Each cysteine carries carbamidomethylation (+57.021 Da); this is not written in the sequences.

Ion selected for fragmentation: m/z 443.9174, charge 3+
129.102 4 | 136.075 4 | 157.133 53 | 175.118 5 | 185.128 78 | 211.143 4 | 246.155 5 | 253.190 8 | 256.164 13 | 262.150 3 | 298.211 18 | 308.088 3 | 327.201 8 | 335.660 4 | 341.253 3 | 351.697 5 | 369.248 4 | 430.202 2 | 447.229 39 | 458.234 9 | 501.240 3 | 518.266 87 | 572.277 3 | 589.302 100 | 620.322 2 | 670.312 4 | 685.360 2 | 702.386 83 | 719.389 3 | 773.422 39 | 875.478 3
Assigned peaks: y1-H2O 129.102; y6 719.389; y8 875.478; y5 620.322
Putative IDs:
1. AQAALGVVESEKK | high
Molecular formula: C57H100N16O20 | Precursor error: +0.3 ppm | Share of listed intensity explained: 2% | From protein: Oxidoreductase YqjQ (MSMEG_0771, A0QQI9) | Taxon: Mycolicibacterium smegmatis | Neutral mass: 1328.730 Da
Likely co-fragmented peptide: IALAAGQSR/2 at m/z 443.76, with y1 175.118; b2 185.128; y2 262.150; b3 298.211; b4 369.248; y4 447.229; y5 518.266; y6 589.302; y7 702.386; y8 773.422

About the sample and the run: The material is from Mycolicibacterium smegmatis. Experimental condition: material: cells; genotype: ApeB-FLAG; treatment: anhydrotetracycline induction; dose: 10 ng/mL anhydrotetracycline; time: stationary phase (24 h); medium: Middlebrook 7H9 with 0.2% glycerol and 0.05% Tween 80; extract: anti-FLAG immunoprecipitation eluate. Enzymatic digestion was performed using trypsin. Precursors were fragmented using HCD; instrument: Orbitrap Fusion Lumos.